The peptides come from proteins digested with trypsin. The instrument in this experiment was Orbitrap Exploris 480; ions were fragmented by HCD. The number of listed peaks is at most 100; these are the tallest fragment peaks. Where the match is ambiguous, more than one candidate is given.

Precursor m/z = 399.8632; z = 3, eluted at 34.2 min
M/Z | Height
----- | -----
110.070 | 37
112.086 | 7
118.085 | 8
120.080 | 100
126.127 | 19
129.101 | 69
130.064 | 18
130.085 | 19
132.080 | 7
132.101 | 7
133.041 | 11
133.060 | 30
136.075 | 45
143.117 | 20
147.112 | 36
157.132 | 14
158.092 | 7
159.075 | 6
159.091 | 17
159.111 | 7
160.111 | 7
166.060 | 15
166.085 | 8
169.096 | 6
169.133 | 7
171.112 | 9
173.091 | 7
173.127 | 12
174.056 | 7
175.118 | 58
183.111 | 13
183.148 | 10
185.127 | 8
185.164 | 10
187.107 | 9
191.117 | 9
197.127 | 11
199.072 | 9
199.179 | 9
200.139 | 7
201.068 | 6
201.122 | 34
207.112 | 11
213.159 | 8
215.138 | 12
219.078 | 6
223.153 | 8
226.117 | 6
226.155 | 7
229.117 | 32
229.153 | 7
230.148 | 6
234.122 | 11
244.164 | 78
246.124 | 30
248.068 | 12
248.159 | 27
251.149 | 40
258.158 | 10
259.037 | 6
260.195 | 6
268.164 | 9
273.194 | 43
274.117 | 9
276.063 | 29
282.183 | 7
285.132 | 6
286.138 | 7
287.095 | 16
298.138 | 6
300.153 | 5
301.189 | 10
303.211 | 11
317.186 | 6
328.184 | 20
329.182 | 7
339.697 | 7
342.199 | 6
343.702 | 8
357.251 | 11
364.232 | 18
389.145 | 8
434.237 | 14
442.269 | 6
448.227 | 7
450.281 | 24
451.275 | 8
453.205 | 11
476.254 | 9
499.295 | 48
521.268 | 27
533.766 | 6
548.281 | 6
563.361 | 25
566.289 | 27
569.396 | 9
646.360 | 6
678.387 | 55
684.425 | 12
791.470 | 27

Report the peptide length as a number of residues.
Residues: 9.

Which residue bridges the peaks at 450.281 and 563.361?
A difference of 113.080 is observed; it matches leucine or isoleucine (L/I), residue mass 113.084.

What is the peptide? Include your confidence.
{"MDC(cam)IDLFKR": 0.99}

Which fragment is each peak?
y1 +R	175.118
y2 +K	303.211
y3 +F	450.281
y4 +L	563.361
y4++	282.183
y5 +D	678.387
y5++	339.697
y6 +I	791.470
y7++ +C(cam)	476.254
y8++ +D	533.766
y1-NH3	158.092
a2	219.078
int(IDL)	342.199
int(DC(cam)I)	389.145
immonium R-NH3	112.086
immonium F	120.080
immonium C(cam)	133.041

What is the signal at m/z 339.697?
The signal at m/z 339.697 is annotated y5++: the last 5 residues (DLFKR), charge 2+.

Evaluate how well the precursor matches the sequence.
With a calculated m/z of 399.8633, the error comes to -0.4 ppm.

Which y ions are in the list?
y1, y2, y3, y4, y5, y6, y7 and y8.